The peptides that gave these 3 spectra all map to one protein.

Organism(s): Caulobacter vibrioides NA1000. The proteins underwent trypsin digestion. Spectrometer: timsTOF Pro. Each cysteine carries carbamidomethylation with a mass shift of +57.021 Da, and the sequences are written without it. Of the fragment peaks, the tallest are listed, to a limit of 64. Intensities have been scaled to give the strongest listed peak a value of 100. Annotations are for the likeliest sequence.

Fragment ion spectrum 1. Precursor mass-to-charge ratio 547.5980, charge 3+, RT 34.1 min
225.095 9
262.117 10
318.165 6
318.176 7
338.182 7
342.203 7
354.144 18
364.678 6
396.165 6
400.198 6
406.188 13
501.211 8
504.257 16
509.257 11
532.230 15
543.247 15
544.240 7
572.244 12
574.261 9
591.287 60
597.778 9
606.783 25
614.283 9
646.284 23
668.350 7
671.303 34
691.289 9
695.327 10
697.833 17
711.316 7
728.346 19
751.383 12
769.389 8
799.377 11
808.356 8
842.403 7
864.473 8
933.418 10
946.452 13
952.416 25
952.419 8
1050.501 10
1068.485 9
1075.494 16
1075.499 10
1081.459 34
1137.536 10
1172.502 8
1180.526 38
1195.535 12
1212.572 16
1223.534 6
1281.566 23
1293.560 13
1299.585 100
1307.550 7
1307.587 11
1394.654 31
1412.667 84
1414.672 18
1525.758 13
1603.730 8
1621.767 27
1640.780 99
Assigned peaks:
m/z 1299.585: y(11)
m/z 1640.780: prec
m/z 1412.667: y(12)
m/z 591.287: y(5)
m/z 1394.654: y(12)-H2O
m/z 606.783: y(10)++
m/z 1281.566: y(11)-H2O
m/z 728.346: y(6)
m/z 697.833: y(12)-H2O++
m/z 1212.572: y(10)
m/z 1075.494: y(9)
m/z 504.257: y(4)
m/z 1525.758: y(13)
m/z 946.452: y(8)
m/z 1195.535: y(10)-NH3
m/z 509.257: y(13)+++
m/z 799.377: y(7)
m/z 695.327: b(6)
m/z 1050.501: b(9)
m/z 1137.536: b(10)
m/z 574.261: y(5)-NH3
m/z 597.778: y(10)-H2O++
m/z 501.211: SHEF internal
m/z 711.316: y(6)-NH3
m/z 318.176: y(3)
m/z 338.182: LSH internal
m/z 342.203: b(3)
m/z 842.403: b(7)
m/z 364.678: y(6)++
m/z 400.198: y(7)++
Leading candidate: DLLSHEFAHSWNGK
Reliability: 0.99
Lower-ranked matches: none found
Probable co-eluting peptide: FNIGHVTIQVESGHGAHACR, charge 4, m/z 548.27; its peaks: b(2) 262.117, y(3) 406.188, y(4) 543.247, y(5) 614.283, b(6) 668.350, y(6) 671.303, y(9) 952.416, y(10) 1081.459, y(11) 1180.526

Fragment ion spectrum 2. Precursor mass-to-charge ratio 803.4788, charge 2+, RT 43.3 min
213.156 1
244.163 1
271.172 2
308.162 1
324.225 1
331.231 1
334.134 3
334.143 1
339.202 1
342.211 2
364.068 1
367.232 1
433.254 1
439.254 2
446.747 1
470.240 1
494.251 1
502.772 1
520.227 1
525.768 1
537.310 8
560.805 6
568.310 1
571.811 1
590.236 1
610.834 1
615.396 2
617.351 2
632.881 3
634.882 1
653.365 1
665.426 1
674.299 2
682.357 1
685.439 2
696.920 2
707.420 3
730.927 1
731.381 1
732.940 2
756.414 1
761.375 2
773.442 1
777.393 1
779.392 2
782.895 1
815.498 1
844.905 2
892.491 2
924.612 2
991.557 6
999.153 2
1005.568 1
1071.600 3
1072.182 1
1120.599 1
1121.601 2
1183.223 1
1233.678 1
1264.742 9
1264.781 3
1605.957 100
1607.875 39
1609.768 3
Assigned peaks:
m/z 1605.957: prec
m/z 1264.742: y(11)
m/z 560.805: b(11)++
m/z 991.557: b(10)
m/z 632.881: y(11)++
m/z 779.392: b(8)
m/z 892.491: b(9)
m/z 924.612: y(8)
m/z 696.920: y(12)++
m/z 342.211: b(4)
m/z 617.351: b(12)++
m/z 615.396: y(5)
m/z 1233.678: b(12)
m/z 682.357: b(7)
m/z 446.747: b(9)++
m/z 568.310: b(6)
m/z 1120.599: b(11)
Leading candidate: AAAKPENPLVELLIK
Reliability: 0.99
Lower-ranked matches: none found

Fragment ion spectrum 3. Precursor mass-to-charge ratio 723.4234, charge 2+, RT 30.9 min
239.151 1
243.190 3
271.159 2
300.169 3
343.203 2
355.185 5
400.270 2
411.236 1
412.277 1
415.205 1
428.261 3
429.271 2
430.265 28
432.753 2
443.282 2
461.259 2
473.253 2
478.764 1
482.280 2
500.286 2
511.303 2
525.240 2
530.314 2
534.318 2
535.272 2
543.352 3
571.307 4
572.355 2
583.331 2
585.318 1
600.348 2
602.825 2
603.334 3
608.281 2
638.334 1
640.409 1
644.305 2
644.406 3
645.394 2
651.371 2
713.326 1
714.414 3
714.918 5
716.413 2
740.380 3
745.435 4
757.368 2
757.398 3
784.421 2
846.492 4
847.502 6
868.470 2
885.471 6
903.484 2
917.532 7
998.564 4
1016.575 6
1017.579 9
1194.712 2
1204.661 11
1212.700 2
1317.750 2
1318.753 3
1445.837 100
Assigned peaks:
m/z 1445.837: prec
m/z 430.265: y(4)
m/z 1204.661: y(11)
m/z 917.532: y(9)
m/z 885.471: b(8)-H2O
m/z 1016.575: b(9)
m/z 714.918: prec-NH3++
m/z 745.435: y(7)
m/z 998.564: b(9)-H2O
m/z 846.492: y(8)
m/z 543.352: y(5)
m/z 644.406: y(6)
m/z 428.261: b(3)
m/z 714.414: prec-H2O++
m/z 1318.753: y(12) isotope
m/z 903.484: b(8)
m/z 784.421: b(7)-H2O
m/z 1317.750: y(12)
m/z 1212.700: b(11)
m/z 600.348: b(5)
m/z 400.270: a(3)
m/z 511.303: b(4)-H2O
m/z 572.355: a(5)
m/z 500.286: b(9)-NH3++
m/z 602.825: y(11)++
m/z 583.331: b(5)-NH3
m/z 411.236: b(3)-NH3
Leading candidate: KIWTATTTIPVSK
Reliability: 0.99
Lower-ranked matches: none found

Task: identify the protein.
M61 glycyl aminopeptidase (CCNA_03146, A0A0H3CCH2).

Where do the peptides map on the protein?
KIWTATTTIPVSK (69-81), DLLSHEFAHSWNGK (328-341), AAAKPENPLVELLIK (600-614).

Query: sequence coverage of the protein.
They cover 6% of the protein, 42 of its 653 residues.